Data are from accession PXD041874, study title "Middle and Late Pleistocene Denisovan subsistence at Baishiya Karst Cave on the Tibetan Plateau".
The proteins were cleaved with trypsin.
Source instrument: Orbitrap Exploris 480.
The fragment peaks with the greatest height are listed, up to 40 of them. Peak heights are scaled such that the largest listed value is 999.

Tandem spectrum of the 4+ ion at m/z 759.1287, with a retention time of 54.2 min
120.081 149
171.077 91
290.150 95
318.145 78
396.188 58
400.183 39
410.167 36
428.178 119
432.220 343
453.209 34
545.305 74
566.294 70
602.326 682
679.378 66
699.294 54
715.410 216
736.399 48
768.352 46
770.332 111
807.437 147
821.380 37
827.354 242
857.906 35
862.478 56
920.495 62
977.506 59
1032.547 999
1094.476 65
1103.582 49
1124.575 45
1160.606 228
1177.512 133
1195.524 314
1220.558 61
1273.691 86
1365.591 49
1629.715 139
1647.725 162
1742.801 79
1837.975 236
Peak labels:
| m/z | ion |
|---|---|
| 432.220 | y4 |
| 545.305 | y5 |
| 602.326 | y6 |
| 715.410 | y7 |
| 862.478 | y8 |
| 1032.547 | y10 |
| 1103.582 | y11 |
| 1160.606 | y12 |
| 1273.691 | y13 |
| 428.178 | b5 |
| 699.294 | b8 |
| 770.332 | b9 |
| 827.354 | b10 |
| 1094.476 | b13 |
| 1195.524 | b14 |
| 1365.591 | b16 |
| 1647.725 | b19 |
| 410.167 | b5-H2O |
| 1177.512 | b14-H2O |
| 1629.715 | b19-H2O |
| 1742.801 | b20-H2O |
| 400.183 | a5 |
| 171.077 | internal P(ox)G |
| 318.145 | internal P(ox)GF |
| 396.188 | internal P(ox)GPQ |
| 453.209 | internal P(ox)GPQG |
| 566.294 | internal P(ox)GPQGL |
| 120.081 | immonium F |
Proposed peptide: GPSGEP(ox)GTAGPP(ox)GTP(ox)GPQGLLGAP(ox)GFLGLP(ox)GSR
Reliability: likely, 65%
Competing matches: anything else (unlikely, 35%)